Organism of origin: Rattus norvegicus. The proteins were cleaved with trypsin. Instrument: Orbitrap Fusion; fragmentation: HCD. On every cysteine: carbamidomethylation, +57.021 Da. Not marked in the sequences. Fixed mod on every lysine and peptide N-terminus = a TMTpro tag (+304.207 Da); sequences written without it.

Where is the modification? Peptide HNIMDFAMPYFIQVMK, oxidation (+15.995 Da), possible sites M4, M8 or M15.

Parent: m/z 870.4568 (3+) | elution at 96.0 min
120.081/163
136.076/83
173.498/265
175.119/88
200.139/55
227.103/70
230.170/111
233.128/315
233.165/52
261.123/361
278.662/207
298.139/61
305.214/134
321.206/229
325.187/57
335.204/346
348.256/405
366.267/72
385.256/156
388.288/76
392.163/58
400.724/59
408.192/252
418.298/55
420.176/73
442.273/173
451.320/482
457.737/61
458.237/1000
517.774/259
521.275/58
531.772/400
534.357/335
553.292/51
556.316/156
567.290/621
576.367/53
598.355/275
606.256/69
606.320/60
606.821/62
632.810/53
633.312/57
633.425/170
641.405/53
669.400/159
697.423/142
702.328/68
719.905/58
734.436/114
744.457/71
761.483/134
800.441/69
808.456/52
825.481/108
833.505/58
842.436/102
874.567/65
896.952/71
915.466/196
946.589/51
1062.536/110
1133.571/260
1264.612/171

M15 fits y(2) at 598.355, y(3) at 697.423 and b(8) at 1264.612; the alternative, M8, fails to. The assignment to M15 agrees with b(5)(2+) at 458.237, b(6)(2+) at 531.772 and b(7)(2+) at 567.290, while the assignment to M4 does not. Modification site M15, peptide HNIMDFAMPYFIQVM[+15.9949]K.

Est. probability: 0.99
Fragment matches:
F immonium 120.081
Y immonium 136.076
int PY-CO 233.128
int PY 261.123
b(2)(2+) 278.662
cleaved tag 305.214
b(3)(2+) 335.204
int MPY 392.163
b(4)(2+) 400.724
int PYF 408.192
b(1) 442.273
y(1) 451.320
b(5)(2+) 458.237
int PYFI 521.275
b(6)(2+) 531.772
y(2)-CH4SO 534.357
b(2) 556.316
b(7)(2+) 567.290
y(2) 598.355
b(8)(2+) 632.810
b(8)(2+) isotope 633.312
y(3)-CH4SO 633.425
a(3) 641.405
b(3) 669.400
y(3) 697.423
y(4)-CH4SO 761.483
b(4) 800.441
y(4)-NH3 808.456
y(4) 825.481
y(5)-CH4SO 874.567
y(12)-NH3(2+) 896.952
b(5) 915.466
b(6) 1062.536
b(7) 1133.571
b(8) 1264.612